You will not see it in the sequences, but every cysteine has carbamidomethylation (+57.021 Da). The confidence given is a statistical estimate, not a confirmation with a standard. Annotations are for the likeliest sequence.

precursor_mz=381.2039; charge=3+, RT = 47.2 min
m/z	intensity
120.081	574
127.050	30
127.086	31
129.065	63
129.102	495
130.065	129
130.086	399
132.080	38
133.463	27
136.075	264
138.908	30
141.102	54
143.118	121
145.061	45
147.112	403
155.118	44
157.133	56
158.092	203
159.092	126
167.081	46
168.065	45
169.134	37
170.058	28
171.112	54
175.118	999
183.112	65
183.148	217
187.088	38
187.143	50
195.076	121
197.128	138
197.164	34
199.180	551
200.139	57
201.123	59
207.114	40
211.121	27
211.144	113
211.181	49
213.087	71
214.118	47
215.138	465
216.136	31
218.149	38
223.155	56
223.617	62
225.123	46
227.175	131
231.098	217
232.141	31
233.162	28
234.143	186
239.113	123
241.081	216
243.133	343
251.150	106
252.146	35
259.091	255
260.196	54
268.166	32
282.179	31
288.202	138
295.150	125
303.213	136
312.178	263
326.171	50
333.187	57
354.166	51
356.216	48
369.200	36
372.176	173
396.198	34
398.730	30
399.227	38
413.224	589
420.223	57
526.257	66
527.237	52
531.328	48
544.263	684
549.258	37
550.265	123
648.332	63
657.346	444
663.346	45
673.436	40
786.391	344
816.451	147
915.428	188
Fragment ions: y(1) = 175.118; y(2) = 312.178; y(3) = 413.224; y(3)^2+ = 207.114; y(4) = 544.263; y(5) = 657.346; y(6) = 786.391; y(7) = 915.428; b(2) = 227.175; b(3) = 356.216; y(1)-NH3 = 158.092; y(2)-NH3 = 295.150; y(3)-NH3 = 396.198; y(4)-H2O = 526.257; y(4)-NH3 = 527.237; a(2) = 199.180; int LEE-H2O = 354.166; int LEE = 372.176
Leading candidate: LLEEIMTHR
ID confidence: 0.99
Cleavages seen: 7 of 8
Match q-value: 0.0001
Protein: Structural maintenance of chromosomes protein 6 (Smc6, Q924W5)
Location: 924-932
Protein's organism: Mus musculus
Neutral mass: 1140.590 Da
Order not fixed by the main ion series: none

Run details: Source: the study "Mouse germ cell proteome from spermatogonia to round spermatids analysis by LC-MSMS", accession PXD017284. organism=Mus musculus. Experimental condition: material: male germ cells; fraction: fraction 3. Protein digestion was performed with trypsin. Acquisition details: instrument Q Exactive HF, fragmentation HCD.